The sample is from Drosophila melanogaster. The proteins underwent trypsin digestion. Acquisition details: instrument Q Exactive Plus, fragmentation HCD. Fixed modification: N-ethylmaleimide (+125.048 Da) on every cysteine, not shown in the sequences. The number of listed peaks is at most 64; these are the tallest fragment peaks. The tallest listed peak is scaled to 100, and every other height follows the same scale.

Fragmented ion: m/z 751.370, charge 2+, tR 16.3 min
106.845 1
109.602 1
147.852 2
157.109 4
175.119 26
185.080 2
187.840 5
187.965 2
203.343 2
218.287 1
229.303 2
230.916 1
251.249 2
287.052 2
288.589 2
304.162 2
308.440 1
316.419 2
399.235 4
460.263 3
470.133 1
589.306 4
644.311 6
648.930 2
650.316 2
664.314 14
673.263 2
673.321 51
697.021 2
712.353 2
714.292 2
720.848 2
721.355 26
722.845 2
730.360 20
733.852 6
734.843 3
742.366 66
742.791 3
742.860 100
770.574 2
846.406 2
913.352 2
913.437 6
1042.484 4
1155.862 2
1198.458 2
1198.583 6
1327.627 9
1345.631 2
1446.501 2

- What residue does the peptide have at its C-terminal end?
  Arginine, written R.

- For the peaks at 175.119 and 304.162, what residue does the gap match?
  Difference 129.043, in line with glutamate (E) (residue mass 129.043).

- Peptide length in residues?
  11 residues.

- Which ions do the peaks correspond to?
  {"175.119": "y1 +R", "304.162": "y2 +E", "460.263": "y3 +R", "589.306": "y4 +E", "846.406": "y6 +QE", "1345.631": "y10", "673.321": "y10²⁺", "399.235": "b3 +RLE", "913.437": "b7", "1042.484": "b8 +E", "1198.583": "b9 +R", "1327.627": "b10 +E", "664.314": "b10²⁺", "157.109": "y1-H2O", "742.366": "p-H2O²⁺", "742.860": "p-NH3²⁺"}

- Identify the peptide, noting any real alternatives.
  RLEQEQEERER
Est. probability: 0.99

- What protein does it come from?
  Eukaryotic translation initiation factor 3 subunit A (eIF3a, Q9VN25), residues 614 to 624.

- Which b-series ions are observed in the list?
  b3, b7, b8, b9 and b10.